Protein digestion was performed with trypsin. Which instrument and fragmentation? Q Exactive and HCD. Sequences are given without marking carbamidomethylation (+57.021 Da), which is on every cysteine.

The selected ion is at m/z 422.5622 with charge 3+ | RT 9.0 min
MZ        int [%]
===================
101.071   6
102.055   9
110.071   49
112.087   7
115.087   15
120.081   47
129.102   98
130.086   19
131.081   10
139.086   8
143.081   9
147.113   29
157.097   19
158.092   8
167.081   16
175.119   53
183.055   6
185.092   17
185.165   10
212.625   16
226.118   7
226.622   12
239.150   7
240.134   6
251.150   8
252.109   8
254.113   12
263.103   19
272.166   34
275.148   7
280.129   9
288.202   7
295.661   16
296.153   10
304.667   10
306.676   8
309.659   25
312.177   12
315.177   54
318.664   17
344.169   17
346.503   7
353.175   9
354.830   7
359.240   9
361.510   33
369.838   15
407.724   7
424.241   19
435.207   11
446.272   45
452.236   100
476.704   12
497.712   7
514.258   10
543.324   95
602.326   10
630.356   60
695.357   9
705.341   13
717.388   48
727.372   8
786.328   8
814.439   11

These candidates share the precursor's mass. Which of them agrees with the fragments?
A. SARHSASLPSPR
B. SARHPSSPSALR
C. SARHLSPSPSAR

The answer is SARHPSSPSALR, option B. b and y ion matches: 7 for A, 16 for B and 7 for C.

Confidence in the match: confident, 99%
Ion assignments: 110.071 immonium H, 112.087 immonium R-17, 131.081 a2, 157.097 int. PS-28, 158.092 b3^2, 167.081 int. PS-18, 175.119 y1, 185.092 int. PS, 226.622 b4^2, 272.166 y5^2, 275.148 b5^2, 288.202 y2, 306.676 y6-18^2, 309.659 b6-18^2, 315.177 b3, 318.664 b6^2, 353.175 b7-18^2, 359.240 y3, 407.724 y8^2, 424.241 a4, 435.207 b4-17, 446.272 y4, 452.236 b4, 543.324 y5, 630.356 y6, 705.341 b7-18, 717.388 y7, 814.439 y8